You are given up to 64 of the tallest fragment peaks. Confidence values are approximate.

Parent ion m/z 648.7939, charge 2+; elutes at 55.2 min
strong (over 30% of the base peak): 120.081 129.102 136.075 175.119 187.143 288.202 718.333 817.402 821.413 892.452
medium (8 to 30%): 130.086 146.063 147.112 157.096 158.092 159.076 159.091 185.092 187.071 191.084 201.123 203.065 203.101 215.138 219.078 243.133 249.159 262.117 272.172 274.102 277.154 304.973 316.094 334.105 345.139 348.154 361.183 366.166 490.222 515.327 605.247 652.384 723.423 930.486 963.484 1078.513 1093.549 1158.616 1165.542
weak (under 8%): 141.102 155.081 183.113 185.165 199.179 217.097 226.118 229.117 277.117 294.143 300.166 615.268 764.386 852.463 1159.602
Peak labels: 175.119 is y_1 +R, 288.202 is y_2 +I, 764.386 is y_6, 821.413 is y_7 +G, 892.452 is y_8 +A, 963.484 is y_9 +A, 1078.513 is y_10 +D, 1165.542 is y_11 +S, 219.078 is b_2 +MS, 334.105 is b_3 +D, 158.092 is y_1-NH3, 316.094 is b_3-H2O, 191.084 is a_2, 274.102 is int(SDA), 345.139 is int(SDAA), 120.081 is F immonium
Ranked matches:
1) MSDAAGDFVDIR - 99%
PTMs: none
Formula: C54H85N15O20S
Precursor mass error: -6.4 ppm
Matched intensity: 39%
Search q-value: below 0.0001
From protein: Unconventional prefoldin RPB5 interactor (Uri1, Q3TLD5)
Organism: Mus musculus
Probably mixed in: TTYLVLDEADR (2+, m/z 648.33): 203.101 is b_2, 361.183 is y_3, 366.166 is b_3, 490.222 is y_4, 605.247 is y_5, 718.333 is y_6, 817.402 is y_7, 930.486 is y_8, 1093.549 is y_9

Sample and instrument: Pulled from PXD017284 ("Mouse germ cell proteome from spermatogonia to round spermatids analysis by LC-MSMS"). The sample was sourced from Mus musculus. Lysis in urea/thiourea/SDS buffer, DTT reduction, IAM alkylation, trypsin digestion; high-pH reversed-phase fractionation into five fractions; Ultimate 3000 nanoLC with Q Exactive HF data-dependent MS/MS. Sample conditions: material: male germ cells; fraction: fraction 1. Proteins were subjected to digestion with trypsin. Instrument: Q Exactive HF; fragmentation: HCD.